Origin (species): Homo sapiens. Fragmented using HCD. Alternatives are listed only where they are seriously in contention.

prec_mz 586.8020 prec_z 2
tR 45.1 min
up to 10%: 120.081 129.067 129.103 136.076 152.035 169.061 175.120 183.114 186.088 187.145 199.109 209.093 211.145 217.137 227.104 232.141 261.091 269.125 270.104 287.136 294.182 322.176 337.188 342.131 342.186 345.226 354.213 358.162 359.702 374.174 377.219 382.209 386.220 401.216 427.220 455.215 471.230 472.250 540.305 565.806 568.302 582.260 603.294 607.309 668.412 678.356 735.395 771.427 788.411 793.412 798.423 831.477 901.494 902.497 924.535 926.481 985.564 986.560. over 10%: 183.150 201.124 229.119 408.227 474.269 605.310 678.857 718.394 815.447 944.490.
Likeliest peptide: DLEPIMELGR
Confidence: 99%
Not ruled out: nothing close
Modifications: none
Chemical formula: C50H85N13O17S
Bonds covered: 8 of 9
Protein match: Dual specificity mitogen-activated protein kinase kinase 6 (MAP2K6, P52564)
Taxon: Homo sapiens
Order taken from the database: D1-L2
Ion assignments: y1 (175.120), internal PI-CO (183.150), internal EP-CO (199.109), a2 (201.124), internal EP-H2O (209.093), internal PI (211.145), internal EP (227.104), b2 (229.119), y2 (232.141), internal ME (261.091), internal PIM (342.186), y3 (345.226), b3 (358.162), y6++ (359.702), internal IME (374.174), y7++ (408.227), a4 (427.220), b4 (455.215), internal EPIM (471.230), y4 (474.269), a5 (540.305), b5 (568.302), y5 (605.310), y6 (718.394), y7-NH3 (798.423), y7 (815.447), y8-H2O (926.481), y8 (944.490)